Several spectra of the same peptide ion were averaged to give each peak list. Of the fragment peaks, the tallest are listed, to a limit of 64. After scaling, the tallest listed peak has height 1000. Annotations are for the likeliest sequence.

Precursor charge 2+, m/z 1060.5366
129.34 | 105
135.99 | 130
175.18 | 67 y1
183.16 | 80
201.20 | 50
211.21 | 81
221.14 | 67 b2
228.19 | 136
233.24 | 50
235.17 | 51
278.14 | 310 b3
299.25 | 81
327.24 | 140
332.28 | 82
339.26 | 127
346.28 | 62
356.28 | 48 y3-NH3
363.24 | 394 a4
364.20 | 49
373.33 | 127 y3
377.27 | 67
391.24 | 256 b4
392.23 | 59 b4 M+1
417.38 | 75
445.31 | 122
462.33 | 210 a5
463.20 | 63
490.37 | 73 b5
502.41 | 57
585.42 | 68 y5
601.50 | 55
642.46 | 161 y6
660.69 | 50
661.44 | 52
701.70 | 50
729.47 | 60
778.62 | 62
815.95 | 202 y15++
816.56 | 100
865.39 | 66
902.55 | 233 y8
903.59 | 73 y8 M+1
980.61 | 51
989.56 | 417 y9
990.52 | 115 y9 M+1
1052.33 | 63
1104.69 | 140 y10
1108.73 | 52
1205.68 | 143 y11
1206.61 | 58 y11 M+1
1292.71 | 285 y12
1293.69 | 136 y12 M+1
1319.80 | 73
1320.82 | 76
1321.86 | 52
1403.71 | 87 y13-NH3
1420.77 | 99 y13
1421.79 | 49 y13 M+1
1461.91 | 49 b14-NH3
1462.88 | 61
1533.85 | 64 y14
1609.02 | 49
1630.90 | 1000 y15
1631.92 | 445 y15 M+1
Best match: YGGLVPLQSTDSPYGPDVVR [0.99]
Elemental formula: C95H146N24O31
Explained intensity: 68%
Cleavages seen: 15 of 19
Order not shown by the fragments: Y1-G2, P13-Y14, P16-D17

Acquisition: Organism of origin: Zea mays. The fragmentation method was HCD. Fragments were measured at unit resolution, so match them within 0.5 m/z.